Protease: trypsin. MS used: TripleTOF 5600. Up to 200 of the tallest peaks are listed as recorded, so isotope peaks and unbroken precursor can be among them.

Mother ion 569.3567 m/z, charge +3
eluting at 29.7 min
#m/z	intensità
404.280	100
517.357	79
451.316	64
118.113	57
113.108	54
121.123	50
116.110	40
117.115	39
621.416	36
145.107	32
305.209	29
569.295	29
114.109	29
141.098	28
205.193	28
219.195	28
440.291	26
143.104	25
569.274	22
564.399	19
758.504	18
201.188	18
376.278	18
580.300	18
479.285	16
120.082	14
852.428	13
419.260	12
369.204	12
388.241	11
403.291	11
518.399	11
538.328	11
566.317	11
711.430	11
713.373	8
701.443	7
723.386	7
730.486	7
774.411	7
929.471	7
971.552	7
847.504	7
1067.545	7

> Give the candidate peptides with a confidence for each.
(itraq8)-VLIQTPEGLK(itraq8) (confident, 99%)

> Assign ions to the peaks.
113.108 (reporter); 114.109 (reporter); 116.110 (reporter); 117.115 (reporter); 118.113 (reporter); 305.209 (whole tag); 376.278 (a1); 404.280 (b1); 451.316 (y1); 517.357 (b2); 564.399 (y2); 621.416 (y3); 758.504 (b4); 847.504 (y5)

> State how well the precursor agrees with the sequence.
Expected m/z 569.3606; deviation -6.8 ppm.

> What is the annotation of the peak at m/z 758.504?
m/z 758.504 is identified as b4, representing the first 4 residues (VLIQ), charge 1+.

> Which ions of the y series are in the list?
y1, y2, y3 and y5.